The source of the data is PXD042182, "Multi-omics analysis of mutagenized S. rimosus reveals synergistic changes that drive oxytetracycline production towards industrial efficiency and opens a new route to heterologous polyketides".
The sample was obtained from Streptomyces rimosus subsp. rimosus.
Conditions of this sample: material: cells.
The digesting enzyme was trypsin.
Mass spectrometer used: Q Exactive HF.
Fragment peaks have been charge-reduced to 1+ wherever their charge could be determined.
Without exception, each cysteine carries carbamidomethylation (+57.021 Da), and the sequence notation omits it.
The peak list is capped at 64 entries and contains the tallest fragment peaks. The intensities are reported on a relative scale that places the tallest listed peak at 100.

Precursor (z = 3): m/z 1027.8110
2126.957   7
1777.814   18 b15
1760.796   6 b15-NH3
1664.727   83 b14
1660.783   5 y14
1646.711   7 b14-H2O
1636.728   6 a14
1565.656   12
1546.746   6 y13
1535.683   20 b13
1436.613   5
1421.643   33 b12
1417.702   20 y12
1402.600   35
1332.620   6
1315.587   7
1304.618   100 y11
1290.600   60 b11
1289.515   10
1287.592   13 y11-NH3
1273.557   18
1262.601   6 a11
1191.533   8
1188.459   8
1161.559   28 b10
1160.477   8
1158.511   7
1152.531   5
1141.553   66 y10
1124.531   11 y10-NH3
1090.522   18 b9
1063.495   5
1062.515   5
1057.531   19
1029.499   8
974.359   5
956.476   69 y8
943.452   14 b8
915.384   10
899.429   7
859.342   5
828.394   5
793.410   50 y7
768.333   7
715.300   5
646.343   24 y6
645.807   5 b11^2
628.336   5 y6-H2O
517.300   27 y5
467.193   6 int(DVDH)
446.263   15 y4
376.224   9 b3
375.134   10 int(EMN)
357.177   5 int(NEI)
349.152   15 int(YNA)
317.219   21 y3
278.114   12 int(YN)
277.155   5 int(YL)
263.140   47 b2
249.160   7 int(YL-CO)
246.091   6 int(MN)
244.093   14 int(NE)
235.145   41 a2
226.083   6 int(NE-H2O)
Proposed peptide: VYLTDVDHFAEMNEIYNAYFEAEGLK
Estimated confidence: secure, 99%
Mods: none; Monoisotopic mass: 3080.4114 Da; Mass error: -0.1 ppm; Explained intensity: 81%; Cleavages seen: 17 of 25; Protein's organism: Streptomyces rimosus; Observed mass: 3080.411 Da; Order not shown by the fragments: V1-Y2, T4-H8, N17-A18, G24-K26